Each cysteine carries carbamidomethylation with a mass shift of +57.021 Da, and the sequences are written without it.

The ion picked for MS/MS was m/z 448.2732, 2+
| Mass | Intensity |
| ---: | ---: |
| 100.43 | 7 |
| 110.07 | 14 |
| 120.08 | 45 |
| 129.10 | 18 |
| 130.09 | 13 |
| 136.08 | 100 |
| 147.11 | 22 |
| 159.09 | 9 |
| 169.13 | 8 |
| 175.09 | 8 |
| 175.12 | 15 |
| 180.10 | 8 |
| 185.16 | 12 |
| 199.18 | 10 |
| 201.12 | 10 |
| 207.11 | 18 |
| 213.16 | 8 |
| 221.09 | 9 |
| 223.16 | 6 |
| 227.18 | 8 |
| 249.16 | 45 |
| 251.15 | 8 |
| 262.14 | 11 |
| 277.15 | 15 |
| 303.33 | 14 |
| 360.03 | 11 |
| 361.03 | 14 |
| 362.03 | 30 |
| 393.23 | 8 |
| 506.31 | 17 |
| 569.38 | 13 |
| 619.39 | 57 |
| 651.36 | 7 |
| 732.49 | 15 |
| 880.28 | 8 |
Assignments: 120.08 is imm. F; 136.08 is imm. Y; 175.12 is y1; 199.18 is LL-CO internal; 227.18 is LL internal; 249.16 is a2; 277.15 is b2; 393.23 is y3; 506.31 is y4; 619.39 is y5
Candidates, best first:
1. YLLLFAR [secure]
Calculated monoisotopic mass: 894.5327 Da
Precursor mass error: -1.0 ppm
Backbone bonds with an ion: 4 of 6
Measured neutral mass: 894.532 Da
Residues whose order the peaks leave open: Y1-L2, F5-A6

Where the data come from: Enzyme: trypsin. Fragmentation = HCD.